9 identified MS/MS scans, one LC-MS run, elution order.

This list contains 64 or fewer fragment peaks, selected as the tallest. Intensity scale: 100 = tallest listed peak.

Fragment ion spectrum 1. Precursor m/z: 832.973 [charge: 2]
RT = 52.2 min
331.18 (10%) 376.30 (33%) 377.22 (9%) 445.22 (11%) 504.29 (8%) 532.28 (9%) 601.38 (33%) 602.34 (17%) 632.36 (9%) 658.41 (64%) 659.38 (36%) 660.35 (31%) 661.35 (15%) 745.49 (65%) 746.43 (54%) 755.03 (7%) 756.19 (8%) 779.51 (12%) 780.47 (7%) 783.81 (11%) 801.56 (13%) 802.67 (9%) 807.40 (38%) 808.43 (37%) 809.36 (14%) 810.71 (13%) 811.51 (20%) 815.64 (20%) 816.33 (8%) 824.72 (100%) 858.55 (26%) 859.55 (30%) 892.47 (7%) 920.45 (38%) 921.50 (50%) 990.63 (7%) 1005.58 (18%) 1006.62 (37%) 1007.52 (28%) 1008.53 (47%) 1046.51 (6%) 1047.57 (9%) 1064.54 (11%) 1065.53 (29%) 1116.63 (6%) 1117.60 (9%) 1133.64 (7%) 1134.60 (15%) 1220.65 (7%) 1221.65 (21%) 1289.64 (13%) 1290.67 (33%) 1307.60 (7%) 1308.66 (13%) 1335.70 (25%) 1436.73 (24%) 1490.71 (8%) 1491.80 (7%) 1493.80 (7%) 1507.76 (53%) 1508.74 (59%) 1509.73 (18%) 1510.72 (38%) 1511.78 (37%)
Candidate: (tmt)-TNSQFLSGPQK(tmt) (prob. 99%)
Mods: a TMT 6/10/11-plex tag on the N-terminus and a TMT 6/10/11-plex tag on K11
Protein's organism: Homo sapiens
Measured neutral mass: 1663.931 Da
What each peak is: 745.49 -> y5, 658.41 -> y4, 920.45 -> b6, 807.40 -> b5, 659.38 -> y4 13C, 376.30 -> y1, 601.38 -> y3, 858.55 -> y6, 1005.58 -> y7, 602.34 -> y3 13C, 1289.64 -> b10, 1064.54 -> b8, 445.22 -> b2, 331.18 -> b1, 377.22 -> y1 13C, 532.28 -> b3, 632.36 -> a4, 1047.57 -> b8-NH3, 504.29 -> y2 or a3, 990.63 -> b7-NH3, 1220.65 -> y9, 892.47 -> a6, 1046.51 -> b8-H2O, 1116.63 -> y8-NH3

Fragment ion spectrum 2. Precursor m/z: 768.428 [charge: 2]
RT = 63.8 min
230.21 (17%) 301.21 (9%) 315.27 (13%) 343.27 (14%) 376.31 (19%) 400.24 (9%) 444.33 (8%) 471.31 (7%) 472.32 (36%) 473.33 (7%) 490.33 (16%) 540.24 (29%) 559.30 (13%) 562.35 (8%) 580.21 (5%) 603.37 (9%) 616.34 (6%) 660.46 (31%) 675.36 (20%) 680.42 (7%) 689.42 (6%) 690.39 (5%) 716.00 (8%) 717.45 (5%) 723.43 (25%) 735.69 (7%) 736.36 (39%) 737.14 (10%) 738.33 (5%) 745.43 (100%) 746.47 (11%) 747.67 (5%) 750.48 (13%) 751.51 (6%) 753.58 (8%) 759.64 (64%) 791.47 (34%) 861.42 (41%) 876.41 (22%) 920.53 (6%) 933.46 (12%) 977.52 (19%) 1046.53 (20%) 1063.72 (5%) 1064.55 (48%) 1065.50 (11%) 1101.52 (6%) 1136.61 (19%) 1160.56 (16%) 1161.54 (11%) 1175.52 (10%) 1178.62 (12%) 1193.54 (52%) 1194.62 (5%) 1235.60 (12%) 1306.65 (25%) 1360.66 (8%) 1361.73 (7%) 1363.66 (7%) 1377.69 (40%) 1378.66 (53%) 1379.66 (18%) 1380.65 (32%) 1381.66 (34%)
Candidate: (tmt)-IESGEMGLNK(tmt) (prob. 99%)
Mods: a TMT 6/10/11-plex tag on the N-terminus and a TMT 6/10/11-plex tag on K10
Protein's organism: Homo sapiens
Measured neutral mass: 1534.841 Da
What each peak is: 745.43 -> b5, 759.64 -> p-H2O^2, 1193.54 -> y9, 1064.55 -> y8, 472.32 -> b2, 791.47 -> y5, 660.46 -> y4, 876.41 -> b6, 1046.53 -> b8, 977.52 -> y7, 376.31 -> y1, 490.33 -> y2, 1160.56 -> b9, 343.27 -> b1, 559.30 -> b3, 315.27 -> a1, 933.46 -> b7, 1161.54 -> b9 13C, 1065.50 -> y8 13C, 746.47 -> b5 13C, 1175.52 -> y9-H2O, 603.37 -> y3, 444.33 -> a2, 920.53 -> y6, 616.34 -> b4, 1194.62 -> y9 13C, 717.45 -> a5

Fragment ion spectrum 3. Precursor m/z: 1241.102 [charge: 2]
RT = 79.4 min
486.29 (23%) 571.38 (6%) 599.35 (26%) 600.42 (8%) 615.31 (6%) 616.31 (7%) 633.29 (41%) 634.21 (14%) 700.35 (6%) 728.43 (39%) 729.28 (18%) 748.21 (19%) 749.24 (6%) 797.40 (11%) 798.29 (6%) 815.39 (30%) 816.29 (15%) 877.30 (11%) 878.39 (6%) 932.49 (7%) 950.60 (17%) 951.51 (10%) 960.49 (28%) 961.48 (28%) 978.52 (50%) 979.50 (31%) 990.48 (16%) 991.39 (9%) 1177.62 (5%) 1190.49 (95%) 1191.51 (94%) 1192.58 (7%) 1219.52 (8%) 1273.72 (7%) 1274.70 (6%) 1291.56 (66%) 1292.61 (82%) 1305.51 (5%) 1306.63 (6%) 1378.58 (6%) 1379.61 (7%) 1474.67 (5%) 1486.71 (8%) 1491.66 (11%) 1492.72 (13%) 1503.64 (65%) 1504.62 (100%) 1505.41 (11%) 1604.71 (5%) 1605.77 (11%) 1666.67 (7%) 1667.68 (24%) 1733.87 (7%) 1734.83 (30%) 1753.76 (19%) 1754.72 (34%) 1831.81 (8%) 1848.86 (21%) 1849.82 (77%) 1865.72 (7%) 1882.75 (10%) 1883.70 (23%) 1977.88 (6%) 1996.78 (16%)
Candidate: (tmt)-QQIESYPTDSILEDQSDQR (prob. 99%)
Mods: a TMT 6/10/11-plex tag on the N-terminus
Protein's organism: Homo sapiens
Measured neutral mass: 2480.189 Da
What each peak is: 1190.49 -> y10, 1291.56 -> b9, 1503.64 -> y13, 978.52 -> b6, 633.29 -> y5, 728.43 -> b4, 979.50 -> b6 13C, 815.39 -> b5, 960.49 -> b6-H2O, 599.35 -> b3, 486.29 -> b2, 1848.86 -> b14, 1753.76 -> y15, 748.21 -> y6, 729.28 -> b4 13C, 950.60 -> a6, 990.48 -> y8, 816.29 -> b5 13C, 634.21 -> y5 13C, 1492.72 -> b11 13C, 1491.66 -> b11, 797.40 -> b5-H2O, 877.30 -> y7, 1882.75 -> y16, 991.39 -> y8 13C, 600.42 -> b3 13C, 1831.81 -> b14-NH3, 1486.71 -> y13-NH3, 616.31 -> y5-NH3, 1865.72 -> y16-NH3, 1666.67 -> y14, 1273.72 -> b9-H2O, 1733.87 -> b13, 615.31 -> y5-H2O, 1378.58 -> b10, 749.24 -> y6 13C, 1977.88 -> y17-H2O, 571.38 -> a3, 878.39 -> y7 13C, 700.35 -> a4, 1474.67 -> b11-NH3, 1305.51 -> y11, 1604.71 -> b12

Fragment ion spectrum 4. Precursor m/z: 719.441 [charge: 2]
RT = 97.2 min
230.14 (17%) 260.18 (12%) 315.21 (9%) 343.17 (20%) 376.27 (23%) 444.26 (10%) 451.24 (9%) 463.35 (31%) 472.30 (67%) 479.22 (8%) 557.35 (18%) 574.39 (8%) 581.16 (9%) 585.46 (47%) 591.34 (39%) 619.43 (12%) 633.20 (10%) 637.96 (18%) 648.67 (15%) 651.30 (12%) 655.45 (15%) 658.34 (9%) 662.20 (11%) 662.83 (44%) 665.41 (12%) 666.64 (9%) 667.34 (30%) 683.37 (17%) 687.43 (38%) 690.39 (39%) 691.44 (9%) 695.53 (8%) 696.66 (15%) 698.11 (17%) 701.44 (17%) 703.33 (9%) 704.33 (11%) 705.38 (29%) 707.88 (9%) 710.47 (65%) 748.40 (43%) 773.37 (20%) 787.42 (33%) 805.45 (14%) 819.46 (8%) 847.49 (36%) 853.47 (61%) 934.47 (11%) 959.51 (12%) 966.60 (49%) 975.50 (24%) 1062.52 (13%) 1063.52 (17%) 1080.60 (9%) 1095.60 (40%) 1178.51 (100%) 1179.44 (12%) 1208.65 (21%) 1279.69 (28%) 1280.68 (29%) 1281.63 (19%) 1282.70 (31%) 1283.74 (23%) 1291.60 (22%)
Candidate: (tmt)-LEIYVQSK(tmt) (prob. 99%)
Mods: a TMT 6/10/11-plex tag on the N-terminus and a TMT 6/10/11-plex tag on K8
Protein's organism: Homo sapiens
Measured neutral mass: 1436.867 Da
What each peak is: 472.30 -> b2, 710.47 -> p-H2O^2, 853.47 -> y5, 966.60 -> y6, 585.46 -> b3, 748.40 -> b4, 1095.60 -> y7, 591.34 -> y3, 690.39 -> y4, 847.49 -> b5, 463.35 -> y2, 975.50 -> b6, 376.27 -> y1, 343.17 -> b1, 557.35 -> a3, 1062.52 -> b7, 444.26 -> a2, 691.44 -> y4 13C, 315.21 -> a1, 819.46 -> a5, 574.39 -> y3-NH3

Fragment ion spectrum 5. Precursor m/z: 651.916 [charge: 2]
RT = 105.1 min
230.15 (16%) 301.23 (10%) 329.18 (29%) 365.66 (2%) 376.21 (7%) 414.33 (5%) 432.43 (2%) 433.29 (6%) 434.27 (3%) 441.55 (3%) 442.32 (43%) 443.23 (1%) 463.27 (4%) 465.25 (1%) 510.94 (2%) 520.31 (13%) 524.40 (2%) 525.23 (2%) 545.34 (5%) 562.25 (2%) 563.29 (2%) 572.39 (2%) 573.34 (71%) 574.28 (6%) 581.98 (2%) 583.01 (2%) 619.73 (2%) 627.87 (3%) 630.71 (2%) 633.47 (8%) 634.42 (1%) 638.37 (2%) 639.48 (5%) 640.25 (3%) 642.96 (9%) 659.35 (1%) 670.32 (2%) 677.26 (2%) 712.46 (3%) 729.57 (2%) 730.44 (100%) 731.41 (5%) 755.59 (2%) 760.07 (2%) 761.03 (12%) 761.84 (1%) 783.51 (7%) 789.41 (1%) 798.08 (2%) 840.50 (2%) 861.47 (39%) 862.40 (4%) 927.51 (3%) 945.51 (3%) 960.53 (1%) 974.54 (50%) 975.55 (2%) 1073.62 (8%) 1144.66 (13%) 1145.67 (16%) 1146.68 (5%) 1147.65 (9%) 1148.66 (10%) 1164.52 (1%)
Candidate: (tmt)-VIMPLGSK(tmt) (prob. 99%)
Mods: a TMT 6/10/11-plex tag on the N-terminus and a TMT 6/10/11-plex tag on K8
Protein's organism: Homo sapiens
Measured neutral mass: 1301.817 Da
What each peak is: 730.44 -> y5, 573.34 -> b3, 974.54 -> y7, 442.32 -> b2, 861.47 -> y6, 329.18 -> b1, 520.31 -> y3, 301.23 -> a1, 642.96 -> p-H2O^2, 633.47 -> y4, 376.21 -> y1, 783.51 -> b5, 574.28 -> b3 13C, 545.34 -> a3, 731.41 -> y5 13C, 414.33 -> a2, 463.27 -> y2, 862.40 -> y6 13C, 927.51 -> b7, 712.46 -> y5-H2O, 840.50 -> b6, 670.32 -> b4, 365.66 -> y5^2, 975.55 -> y7 13C, 443.23 -> b2 13C, 634.42 -> y4 13C

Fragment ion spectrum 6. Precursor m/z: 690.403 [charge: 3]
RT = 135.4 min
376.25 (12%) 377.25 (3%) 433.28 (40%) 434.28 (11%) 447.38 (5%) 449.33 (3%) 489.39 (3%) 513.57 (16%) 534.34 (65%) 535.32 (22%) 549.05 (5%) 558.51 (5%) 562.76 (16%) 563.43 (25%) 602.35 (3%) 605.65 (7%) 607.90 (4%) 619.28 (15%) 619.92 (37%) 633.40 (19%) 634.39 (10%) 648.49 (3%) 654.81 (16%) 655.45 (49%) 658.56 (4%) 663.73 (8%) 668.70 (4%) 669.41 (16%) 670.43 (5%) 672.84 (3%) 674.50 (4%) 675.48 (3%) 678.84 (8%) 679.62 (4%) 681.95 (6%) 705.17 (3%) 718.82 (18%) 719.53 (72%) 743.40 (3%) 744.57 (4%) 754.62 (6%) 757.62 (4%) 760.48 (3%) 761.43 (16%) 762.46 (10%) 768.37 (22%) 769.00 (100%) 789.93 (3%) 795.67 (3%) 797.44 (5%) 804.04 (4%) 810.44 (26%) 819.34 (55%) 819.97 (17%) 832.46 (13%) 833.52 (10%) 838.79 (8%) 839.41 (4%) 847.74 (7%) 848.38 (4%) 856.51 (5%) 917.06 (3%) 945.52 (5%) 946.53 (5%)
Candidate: (tmt)-QAMHSLQVLAQVTGK(tmt) (prob. 99%)
Mods: a TMT 6/10/11-plex tag on the N-terminus and a TMT 6/10/11-plex tag on K15
Protein's organism: Homo sapiens
Measured neutral mass: 2068.187 Da
What each peak is: 534.34 -> y3, 819.34 -> b13^2, 433.28 -> y2, 810.44 -> b13-NH3^2 or b13-H2O^2, 768.37 -> b12^2, 535.32 -> y3 13C, 633.40 -> y4, 718.82 -> b11^2, 654.81 -> b10^2, 562.76 -> b8^2, 513.57 -> b7^2, 761.43 -> y5, 619.28 -> b9^2, 832.46 -> y6, 376.25 -> y1, 434.28 -> y2 13C, 762.46 -> y5 13C, 634.39 -> y4 13C, 945.52 -> y7, 856.51 -> y14^2, 377.25 -> y1 13C, 743.40 -> y5-H2O

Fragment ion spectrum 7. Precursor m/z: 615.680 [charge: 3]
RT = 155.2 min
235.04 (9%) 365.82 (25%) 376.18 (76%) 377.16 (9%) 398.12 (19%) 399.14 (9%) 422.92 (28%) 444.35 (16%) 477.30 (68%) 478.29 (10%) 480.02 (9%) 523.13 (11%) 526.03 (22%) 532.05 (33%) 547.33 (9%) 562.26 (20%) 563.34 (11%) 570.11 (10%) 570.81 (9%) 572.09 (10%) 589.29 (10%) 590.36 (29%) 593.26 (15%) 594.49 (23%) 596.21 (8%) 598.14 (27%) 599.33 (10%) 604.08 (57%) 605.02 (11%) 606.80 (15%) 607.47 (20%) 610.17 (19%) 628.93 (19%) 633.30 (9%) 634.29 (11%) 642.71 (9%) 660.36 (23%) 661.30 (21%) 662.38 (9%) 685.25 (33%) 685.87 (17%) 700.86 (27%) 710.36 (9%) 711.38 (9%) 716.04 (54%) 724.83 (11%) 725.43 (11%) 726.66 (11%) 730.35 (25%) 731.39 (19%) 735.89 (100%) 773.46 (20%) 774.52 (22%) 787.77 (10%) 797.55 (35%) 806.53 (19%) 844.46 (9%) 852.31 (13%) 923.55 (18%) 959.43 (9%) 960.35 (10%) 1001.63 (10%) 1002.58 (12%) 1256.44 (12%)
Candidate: (tmt)-VAFLLLDNPAYHSR (prob. 90%)
Mods: a TMT 6/10/11-plex tag on the N-terminus
Measured neutral mass: 1844.018 Da
What each peak is: 422.92 -> y7^2, 365.82 -> y6^2, 730.35 -> y6, 660.36 -> b4, 773.46 -> b5, 562.26 -> y4, 593.26 -> y10^2, 606.80 -> b9^2, 1001.63 -> b7, 844.46 -> y7, 547.33 -> b3, 959.43 -> y8, 633.30 -> y5

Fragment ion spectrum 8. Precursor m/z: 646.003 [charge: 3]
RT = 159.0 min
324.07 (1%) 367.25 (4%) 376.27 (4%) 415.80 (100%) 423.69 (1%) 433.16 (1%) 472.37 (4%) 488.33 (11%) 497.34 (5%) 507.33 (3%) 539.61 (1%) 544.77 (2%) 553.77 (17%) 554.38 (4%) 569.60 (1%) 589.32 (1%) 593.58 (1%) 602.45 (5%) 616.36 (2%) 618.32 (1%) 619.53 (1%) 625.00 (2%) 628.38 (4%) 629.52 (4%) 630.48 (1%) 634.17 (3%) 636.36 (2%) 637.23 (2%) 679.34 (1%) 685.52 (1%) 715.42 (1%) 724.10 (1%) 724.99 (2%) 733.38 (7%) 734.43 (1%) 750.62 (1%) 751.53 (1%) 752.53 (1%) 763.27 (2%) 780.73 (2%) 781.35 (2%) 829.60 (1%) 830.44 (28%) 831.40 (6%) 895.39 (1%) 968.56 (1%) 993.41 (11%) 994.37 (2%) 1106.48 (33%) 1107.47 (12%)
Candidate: (tmt)-ESWMTELPPEMK(tmt) (prob. 99%)
Mods: a TMT 6/10/11-plex tag on the N-terminus and a TMT 6/10/11-plex tag on K12
Protein's organism: Homo sapiens
Measured neutral mass: 1934.987 Da
What each peak is: 415.80 -> y5^2, 1106.48 -> b7, 830.44 -> y5, 553.77 -> b7^2, 1107.47 -> b7 13C, 488.33 -> b6-H2O^2, 993.41 -> b6, 733.38 -> y4, 831.40 -> y5 13C, 497.34 -> b6^2, 602.45 -> b8^2, 376.27 -> y1, 472.37 -> y6^2, 367.25 -> y4^2, 507.33 -> y2, 636.36 -> y3, 994.37 -> b6 13C, 734.43 -> y4 13C

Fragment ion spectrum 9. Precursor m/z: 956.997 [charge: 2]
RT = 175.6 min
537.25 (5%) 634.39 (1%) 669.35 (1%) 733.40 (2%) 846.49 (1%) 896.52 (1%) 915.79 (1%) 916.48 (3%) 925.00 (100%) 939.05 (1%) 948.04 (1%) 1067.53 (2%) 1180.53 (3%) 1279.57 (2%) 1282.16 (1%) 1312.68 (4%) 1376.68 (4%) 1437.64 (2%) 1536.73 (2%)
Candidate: (tmt)-M(ox)VSAVLNGMLDQSFR (prob. 90%)
Mods: a TMT 6/10/11-plex tag on the N-terminus and oxidation on M1
Protein's organism: Homo sapiens
Measured neutral mass: 1911.979 Da
What each peak is: 537.25 -> y4, 1376.68 -> b11, 1180.53 -> y10, 1437.64 -> y13, 733.40 -> b5, 846.49 -> b6

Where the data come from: This sample is of Homo sapiens origin. Sample conditions: run type: fraction series; strain: Jurkat; material: cells; health: T-cell acute lymphoblastic leukemia cell line; time: 4 hours; tmt channels: vehicle (DMSO) x3, ALV1 1 µM, ALV2 1 µM; fraction: 4. Digestion protease: trypsin. Mass spectrometer Orbitrap Fusion Lumos, fragmentation CID. Fragment m/z values are accurate only to about 0.5.